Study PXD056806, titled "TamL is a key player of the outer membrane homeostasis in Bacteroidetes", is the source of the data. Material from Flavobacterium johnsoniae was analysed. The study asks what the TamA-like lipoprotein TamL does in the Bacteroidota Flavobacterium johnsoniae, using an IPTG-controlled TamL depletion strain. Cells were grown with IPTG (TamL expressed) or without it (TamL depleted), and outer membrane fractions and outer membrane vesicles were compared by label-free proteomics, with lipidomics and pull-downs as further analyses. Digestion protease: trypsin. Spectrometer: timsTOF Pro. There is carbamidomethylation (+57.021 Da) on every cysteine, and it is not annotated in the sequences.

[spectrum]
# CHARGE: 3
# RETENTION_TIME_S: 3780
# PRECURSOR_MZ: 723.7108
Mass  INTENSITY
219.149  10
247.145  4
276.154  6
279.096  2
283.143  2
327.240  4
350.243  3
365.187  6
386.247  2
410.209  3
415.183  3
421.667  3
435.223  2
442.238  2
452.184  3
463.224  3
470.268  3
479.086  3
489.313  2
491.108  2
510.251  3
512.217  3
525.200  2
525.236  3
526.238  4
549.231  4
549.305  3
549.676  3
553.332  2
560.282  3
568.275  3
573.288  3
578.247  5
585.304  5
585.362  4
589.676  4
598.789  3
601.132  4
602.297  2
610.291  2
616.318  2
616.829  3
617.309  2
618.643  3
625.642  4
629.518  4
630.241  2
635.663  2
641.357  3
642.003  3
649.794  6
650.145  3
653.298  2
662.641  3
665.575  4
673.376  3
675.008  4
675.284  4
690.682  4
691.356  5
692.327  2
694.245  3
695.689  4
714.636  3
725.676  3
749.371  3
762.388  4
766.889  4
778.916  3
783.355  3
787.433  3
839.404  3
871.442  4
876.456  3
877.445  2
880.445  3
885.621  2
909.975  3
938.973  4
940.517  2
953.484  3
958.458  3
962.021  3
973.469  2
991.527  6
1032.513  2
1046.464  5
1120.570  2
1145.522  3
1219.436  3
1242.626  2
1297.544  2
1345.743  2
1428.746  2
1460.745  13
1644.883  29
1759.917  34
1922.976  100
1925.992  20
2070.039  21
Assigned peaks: y2 (276.154), y9 2+ (560.282), y10 2+ (616.829), y11 (1345.743), y11 2+ (673.376), y12 (1460.745), y13 2+ (787.433), y14 (1644.883), y15 (1759.917), y15 2+ (880.445), y16 (1922.976), y17 (2070.039), y17 3+ (690.682), b2 (247.145), b3 (410.209), b4 (525.236), y13-NH3 2+ (778.916), y15-H2O 2+ (871.442), y16-NH3 2+ (953.484), b6-H2O (691.356), b16-NH3 2+ (938.973), a2 (219.149), internal YD (279.096), internal DAID (415.183)
ID: VFYDAIDIIETKKQNDEK (confidence 99%)
PTMs: none
Theoretical neutral mass: 2168.1001 Da
Precursor error: +4.8 ppm
Intensity explained: 52%
Backbone bonds with an ion: 10 of 17
From protein: Small ribosomal subunit protein uS7 (rpsG, A5FMY4)
Neutral mass: 2168.111 Da